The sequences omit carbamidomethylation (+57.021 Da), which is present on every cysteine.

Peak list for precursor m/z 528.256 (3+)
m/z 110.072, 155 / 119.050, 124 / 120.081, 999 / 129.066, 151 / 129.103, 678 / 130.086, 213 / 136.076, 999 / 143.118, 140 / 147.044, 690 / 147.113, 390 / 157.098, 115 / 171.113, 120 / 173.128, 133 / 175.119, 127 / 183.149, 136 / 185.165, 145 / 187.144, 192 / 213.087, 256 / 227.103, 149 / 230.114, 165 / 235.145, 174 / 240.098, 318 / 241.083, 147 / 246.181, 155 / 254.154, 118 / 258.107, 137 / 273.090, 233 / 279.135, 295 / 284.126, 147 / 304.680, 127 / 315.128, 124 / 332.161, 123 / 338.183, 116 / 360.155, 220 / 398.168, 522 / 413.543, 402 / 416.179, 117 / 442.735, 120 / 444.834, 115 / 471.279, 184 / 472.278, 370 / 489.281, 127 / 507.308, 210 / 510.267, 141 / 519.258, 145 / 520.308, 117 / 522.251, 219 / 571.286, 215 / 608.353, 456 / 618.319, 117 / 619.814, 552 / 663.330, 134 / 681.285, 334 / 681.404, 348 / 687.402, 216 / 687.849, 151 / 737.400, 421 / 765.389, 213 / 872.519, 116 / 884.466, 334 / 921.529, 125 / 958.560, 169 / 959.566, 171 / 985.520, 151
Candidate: QESPDAAFETGFRK [confident]
Modifications: none
Molecular formula: C69H103N19O24
Share of listed intensity explained: 44%
Bonds covered: 8 of 13
Protein match: RNA polymerase-associated protein LEO1 (LEO1, P38439)
Taxon: Saccharomyces cerevisiae
Identified fragments:
* 120.081 = imm(F)
* 129.103 = y1-H2O
* 130.086 = y1-NH3
* 147.113 = y1
* 230.114 = a2
* 240.098 = b2-H2O
* 241.083 = b2-NH3
* 254.154 = y4^2
* 258.107 = b2
* 284.126 = int PDA
* 304.680 = y5^2
* 413.543 = y11^3
* 442.735 = y7^2
* 507.308 = y4
* 522.251 = p-H2O^3
* 571.286 = y10^2
* 608.353 = y5
* 619.814 = y11^2
* 663.330 = y12^2
* 681.285 = b7-H2O
* 737.400 = y6
* 884.466 = y7

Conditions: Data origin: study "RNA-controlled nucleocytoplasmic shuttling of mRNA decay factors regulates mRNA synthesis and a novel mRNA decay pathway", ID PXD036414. Species: Saccharomyces cerevisiae. The sample: treatment: anti-FLAG pull-down (bait Xrn1-FLAG); extract: SDS-PAGE in-gel tryptic digest. Enzyme: trypsin. For these measurements the instrument was Q Exactive and fragmentation was done by HCD.